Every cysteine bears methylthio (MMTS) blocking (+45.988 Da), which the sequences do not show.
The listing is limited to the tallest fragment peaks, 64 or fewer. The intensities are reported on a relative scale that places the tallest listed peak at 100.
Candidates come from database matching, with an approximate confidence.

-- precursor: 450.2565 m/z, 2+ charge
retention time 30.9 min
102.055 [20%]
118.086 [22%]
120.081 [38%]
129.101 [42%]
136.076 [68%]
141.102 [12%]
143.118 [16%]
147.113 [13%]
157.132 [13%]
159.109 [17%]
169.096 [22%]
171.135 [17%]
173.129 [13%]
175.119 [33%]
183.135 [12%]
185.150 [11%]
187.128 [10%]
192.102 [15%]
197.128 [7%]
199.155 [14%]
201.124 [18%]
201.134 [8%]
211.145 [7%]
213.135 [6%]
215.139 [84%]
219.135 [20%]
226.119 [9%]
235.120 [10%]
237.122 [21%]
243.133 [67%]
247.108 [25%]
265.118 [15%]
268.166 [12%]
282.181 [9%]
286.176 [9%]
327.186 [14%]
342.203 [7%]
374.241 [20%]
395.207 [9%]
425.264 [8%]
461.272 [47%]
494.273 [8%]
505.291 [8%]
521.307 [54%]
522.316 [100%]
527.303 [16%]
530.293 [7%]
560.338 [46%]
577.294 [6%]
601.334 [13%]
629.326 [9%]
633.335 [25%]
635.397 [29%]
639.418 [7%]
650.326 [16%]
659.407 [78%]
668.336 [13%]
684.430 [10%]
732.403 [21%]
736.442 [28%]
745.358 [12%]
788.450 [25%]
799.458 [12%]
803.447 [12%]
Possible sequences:
#1 YTLPHLR [0.99]
Formula: C42H66N12O10 | Calculated mass: 898.5025 Da | Precursor mass error: -4.5 ppm | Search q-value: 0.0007 | Precursor neutral mass: 898.498 Da | Residues whose order the peaks leave open: H5-L6
What each peak is: 136.076: immonium Y, 175.119: y(1), 237.122: a(2), 247.108: b(2)-H2O, 265.118: b(2), 425.264: y(3), 505.291: y(4)-NH3, 522.316: y(4), 635.397: y(5), 736.442: y(6)

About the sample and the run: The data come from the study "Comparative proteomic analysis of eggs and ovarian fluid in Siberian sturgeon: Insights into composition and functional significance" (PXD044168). The biological material was derived from Acipenser baerii. The sample was digested using trypsin. MS instrument: Orbitrap Exploris 480.